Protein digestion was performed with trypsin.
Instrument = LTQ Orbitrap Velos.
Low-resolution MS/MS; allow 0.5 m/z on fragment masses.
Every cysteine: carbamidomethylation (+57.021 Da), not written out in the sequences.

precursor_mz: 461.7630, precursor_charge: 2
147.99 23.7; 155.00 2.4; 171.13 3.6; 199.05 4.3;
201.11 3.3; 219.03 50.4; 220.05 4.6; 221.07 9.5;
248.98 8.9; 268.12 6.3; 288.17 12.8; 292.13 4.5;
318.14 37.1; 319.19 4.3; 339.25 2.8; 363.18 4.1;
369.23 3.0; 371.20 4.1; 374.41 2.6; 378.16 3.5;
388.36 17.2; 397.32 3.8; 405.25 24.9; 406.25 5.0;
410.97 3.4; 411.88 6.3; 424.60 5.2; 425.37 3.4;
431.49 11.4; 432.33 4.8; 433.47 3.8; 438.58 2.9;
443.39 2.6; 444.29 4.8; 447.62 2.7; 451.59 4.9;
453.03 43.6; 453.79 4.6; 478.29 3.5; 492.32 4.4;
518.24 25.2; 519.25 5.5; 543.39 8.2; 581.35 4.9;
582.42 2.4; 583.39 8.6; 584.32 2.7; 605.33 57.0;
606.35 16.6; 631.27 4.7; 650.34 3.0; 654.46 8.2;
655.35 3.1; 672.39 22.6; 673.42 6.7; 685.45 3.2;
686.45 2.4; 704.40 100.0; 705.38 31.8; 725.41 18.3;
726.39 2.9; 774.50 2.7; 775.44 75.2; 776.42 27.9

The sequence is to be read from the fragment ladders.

Neutral mass 921.511 Da (precursor m/z 461.7630, 2+).

Beginning at water plus a proton (19.018), read the y ions from the C-terminus:
y1 147.99: +128.97 = E
y2 219.03: +71.04 = A
y3 318.14: +99.11 = V
y5 518.24: +200.10 = possibly A + E, or L/I + S, or T + V
y6 631.27: +113.03 = L/I
Last y -> MH+ (whole peptide): 291.25 = possibly C(+57.02) + M, or K/Q + Y

The b-ion series, read from the N-terminus, with a start of 1.007 (one proton):
b2 292.13: +291.12 = possibly C(+57.02) + M, or K/Q + Y
b3 405.25: +113.12 = L/I
b4 492.32: +87.07 = S
b5 605.33: +113.01 = L/I
b6 704.40: +99.07 = V
b7 775.44: +71.04 = A
From the last b ion to the whole peptide (MH+, less water): 129.07 = E

Reading, N- to C-terminus: <gap 291.12>LSLVAE (unresolved stretches are given as masses). L is written for L/I.

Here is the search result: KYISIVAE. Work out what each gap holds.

291.12 Da is KY, whose residues add up to 291.158.
The peptide's calculated mass is 921.517 Da.

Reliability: 99%
What each peak is:
m/z 147.99: y1
m/z 201.11: y2-H2O
m/z 219.03: y2
m/z 292.13: b2
m/z 318.14: y3
m/z 388.36: b7 2+ or b3-NH3
m/z 405.25: b3
m/z 406.25: b3 M+1
m/z 453.03: p-H2O 2+
m/z 492.32: b4
m/z 518.24: y5
m/z 519.25: y5 M+1
m/z 605.33: b5
m/z 606.35: b5 M+1
m/z 631.27: y6
m/z 704.40: b6
m/z 705.38: b6 M+1
m/z 775.44: b7